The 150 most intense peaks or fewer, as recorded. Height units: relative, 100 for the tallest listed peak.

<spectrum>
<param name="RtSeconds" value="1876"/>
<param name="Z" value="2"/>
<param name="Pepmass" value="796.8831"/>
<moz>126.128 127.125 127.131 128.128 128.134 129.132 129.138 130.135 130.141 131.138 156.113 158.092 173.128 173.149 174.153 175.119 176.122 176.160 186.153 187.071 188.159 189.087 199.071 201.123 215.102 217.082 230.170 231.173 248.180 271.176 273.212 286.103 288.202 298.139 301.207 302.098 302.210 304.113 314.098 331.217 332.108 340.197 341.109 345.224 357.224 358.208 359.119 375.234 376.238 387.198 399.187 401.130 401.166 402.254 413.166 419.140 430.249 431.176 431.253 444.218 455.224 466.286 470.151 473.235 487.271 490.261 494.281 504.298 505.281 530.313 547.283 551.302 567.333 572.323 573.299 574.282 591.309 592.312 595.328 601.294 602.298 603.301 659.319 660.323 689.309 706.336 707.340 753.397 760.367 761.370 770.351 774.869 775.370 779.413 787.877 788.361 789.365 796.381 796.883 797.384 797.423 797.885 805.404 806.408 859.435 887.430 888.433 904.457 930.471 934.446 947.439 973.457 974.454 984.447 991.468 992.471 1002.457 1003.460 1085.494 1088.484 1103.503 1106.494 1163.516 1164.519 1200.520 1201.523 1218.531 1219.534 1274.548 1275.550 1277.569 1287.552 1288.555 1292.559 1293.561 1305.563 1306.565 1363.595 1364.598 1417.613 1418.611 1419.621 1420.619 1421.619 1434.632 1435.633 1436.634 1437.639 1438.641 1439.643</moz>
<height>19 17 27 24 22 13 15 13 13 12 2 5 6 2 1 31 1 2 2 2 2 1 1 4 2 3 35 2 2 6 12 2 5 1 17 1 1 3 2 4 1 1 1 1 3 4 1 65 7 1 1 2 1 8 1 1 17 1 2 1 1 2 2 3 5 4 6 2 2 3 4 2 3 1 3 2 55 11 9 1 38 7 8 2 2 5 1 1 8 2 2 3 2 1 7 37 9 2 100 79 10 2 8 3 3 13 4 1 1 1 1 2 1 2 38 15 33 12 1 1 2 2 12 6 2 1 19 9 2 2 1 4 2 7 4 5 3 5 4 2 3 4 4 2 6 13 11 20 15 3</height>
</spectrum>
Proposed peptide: [TMT6plex]-AEGDGEVDTDSIR
How sure: 99%
Other possibilities: nothing close
Modified residues: a TMT 6/10/11-plex tag on the N-terminus; Formula: C61[13C]4H106N17[15N]O28; Precursor error: -0.8 ppm; Matched intensity: 85%; Backbone bonds with an ion: 12 of 12; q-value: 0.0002; Protein: Lamin-B receptor (LBR, Q8MLV1); Location: 201-213; Taxon: Drosophila melanogaster; Order taken from the database: none
Matched peaks:
- reporter ion, 126.128
- reporter ion, 127.125
- reporter ion, 127.131
- reporter ion, 128.128
- reporter ion, 128.134
- reporter ion, 129.132
- reporter ion, 129.138
- reporter ion, 130.135
- reporter ion, 130.141
- reporter ion, 131.138
- y_1-NH3, 158.092
- internal SI-CO, 173.128
- y_1, 175.119
- y_1 isotope, 176.122
- internal EG, 187.071
- internal DT-CO, 189.087
- internal DT-H2O, 199.071
- internal SI, 201.123
- internal VD, 215.102
- internal DT, 217.082
- cleaved tag, 230.170
- cleaved tag isotope, 231.173
- y_2-NH3, 271.176
- a_1, 273.212
- internal TDS-H2O, 286.103
- y_2, 288.202
- b_1, 301.207
- internal EGD, 302.098
- b_1 isotope, 302.210
- internal TDS, 304.113
- internal DTD-H2O, 314.098
- internal DTD, 332.108
- y_3-H2O, 357.224
- y_3-NH3, 358.208
- internal EGDG, 359.119
- y_3, 375.234
- y_3 isotope, 376.238
- internal DGEV, 401.166
- a_2, 402.254
- internal DTDS, 419.140
- b_2, 430.249
- internal VDTD, 431.176
- b_2 isotope, 431.253
- y_4-NH3, 473.235
- b_3, 487.271
- y_4, 490.261
- y_5-H2O, 573.299
- y_5-NH3, 574.282
- y_5, 591.309
- y_5 isotope, 592.312
- b_4, 602.298
- b_4 isotope, 603.301
- b_5, 659.319
- b_5 isotope, 660.323
- y_6-NH3, 689.309
- y_6, 706.336
- y_6 isotope, 707.340
- a_6, 760.367
- a_6 isotope, 761.370
- b_6-H2O, 770.351
- prec-H2O++, 787.877
- b_6, 788.361
- b_6 isotope, 789.365
- prec++, 796.883
- prec++ isotope, 797.384
- prec++ 2nd isotope, 797.885
- y_7, 805.404
- y_7 isotope, 806.408
- a_7, 859.435
- b_7, 887.430
- b_7 isotope, 888.433
- y_8, 934.446
- y_9-H2O, 973.457
- y_9-H2O isotope, 974.454
- b_8-H2O, 984.447
- y_9, 991.468
- y_9 isotope, 992.471
- b_8, 1002.457
- b_8 isotope, 1003.460
- b_9-H2O, 1085.494
- y_10-H2O, 1088.484
- b_9, 1103.503
- y_10, 1106.494
- y_11, 1163.516
- y_11 isotope, 1164.519
- b_10-H2O, 1200.520
- b_10-H2O isotope, 1201.523
- b_10, 1218.531
- b_10 isotope, 1219.534
- y_12-H2O, 1274.548
- y_12-H2O isotope, 1275.550
- a_11, 1277.569
- b_11-H2O, 1287.552
- b_11-H2O isotope, 1288.555
- y_12, 1292.559
- y_12 isotope, 1293.561
- b_11, 1305.563
- b_11 isotope, 1306.565

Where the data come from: Sample from Drosophila melanogaster. Sample details: run type: fraction series; strain: w1118; material: thorax (skeletal muscle), male; mixed conditions: age 1 week and 8 weeks; fraction: 10. The digestion used trypsin. MS2 spectra: HCD, acquired on Orbitrap Fusion.